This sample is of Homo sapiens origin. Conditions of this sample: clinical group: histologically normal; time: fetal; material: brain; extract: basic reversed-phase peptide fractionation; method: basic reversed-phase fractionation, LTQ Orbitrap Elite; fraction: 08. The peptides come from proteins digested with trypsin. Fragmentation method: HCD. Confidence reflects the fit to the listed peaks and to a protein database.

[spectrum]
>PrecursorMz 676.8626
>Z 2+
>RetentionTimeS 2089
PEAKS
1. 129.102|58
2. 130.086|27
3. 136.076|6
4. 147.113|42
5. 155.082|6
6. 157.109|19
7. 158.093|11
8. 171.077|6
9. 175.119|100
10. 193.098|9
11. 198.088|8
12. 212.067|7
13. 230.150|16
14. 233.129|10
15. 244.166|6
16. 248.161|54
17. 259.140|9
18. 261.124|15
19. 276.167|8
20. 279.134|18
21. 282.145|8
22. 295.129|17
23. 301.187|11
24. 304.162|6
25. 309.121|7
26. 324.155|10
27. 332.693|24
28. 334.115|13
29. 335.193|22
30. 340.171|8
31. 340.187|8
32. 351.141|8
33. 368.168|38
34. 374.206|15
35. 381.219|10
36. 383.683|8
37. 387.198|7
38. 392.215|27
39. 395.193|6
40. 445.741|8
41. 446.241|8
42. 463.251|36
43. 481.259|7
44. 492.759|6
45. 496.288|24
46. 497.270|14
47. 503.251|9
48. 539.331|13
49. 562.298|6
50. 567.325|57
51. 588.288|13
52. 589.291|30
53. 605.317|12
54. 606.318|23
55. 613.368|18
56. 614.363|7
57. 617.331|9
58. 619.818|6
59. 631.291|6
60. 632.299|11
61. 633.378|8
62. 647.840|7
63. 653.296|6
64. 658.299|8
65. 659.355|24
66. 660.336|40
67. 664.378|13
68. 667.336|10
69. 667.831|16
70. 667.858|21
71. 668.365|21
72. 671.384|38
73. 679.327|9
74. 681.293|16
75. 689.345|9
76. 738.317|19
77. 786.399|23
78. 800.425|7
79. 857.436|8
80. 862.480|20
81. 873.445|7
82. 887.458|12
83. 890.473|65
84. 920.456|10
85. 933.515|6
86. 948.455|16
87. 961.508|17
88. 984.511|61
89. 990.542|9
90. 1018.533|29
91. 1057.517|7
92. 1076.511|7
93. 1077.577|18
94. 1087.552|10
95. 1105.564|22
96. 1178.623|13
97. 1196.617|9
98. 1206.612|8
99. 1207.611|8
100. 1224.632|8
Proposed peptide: RPLEAPPEAGSTK
Confidence: high, 99%
Mods: none | Formula: C58H97N17O20 | Monoisotopic mass: 1351.7096 Da | Protein's organism: Homo sapiens | Neutral mass: 1351.711 Da
Fragment ions: {"129.10": "y_1-18", "130.09": "y_1-17", "147.11": "y_1", "230.15": "y_2-18", "248.16": "y_2", "324.16": "internal PPE", "332.69": "b_6^2", "335.19": "y_3", "340.19": "internal PLE", "374.21": "y_4-18", "381.22": "b_7^2", "392.22": "y_4", "395.19": "internal EAPP", "445.74": "b_8^2", "446.24": "b_8^2 13C", "463.25": "y_5", "481.26": "b_9^2", "496.29": "b_4", "539.33": "a_5", "567.33": "b_5", "664.38": "b_6", "667.86": "parent-18^2", "668.37": "parent-18^2 13C", "689.35": "y_7", "786.40": "y_8", "857.44": "y_9", "862.48": "a_8", "873.45": "b_8-17", "890.47": "b_8", "933.52": "a_9", "961.51": "b_9", "990.54": "a_10", "1018.53": "b_10", "1087.55": "b_11-18", "1105.56": "b_11", "1178.62": "a_12", "1196.62": "y_12", "1206.61": "b_12", "1207.61": "b_12 13C"}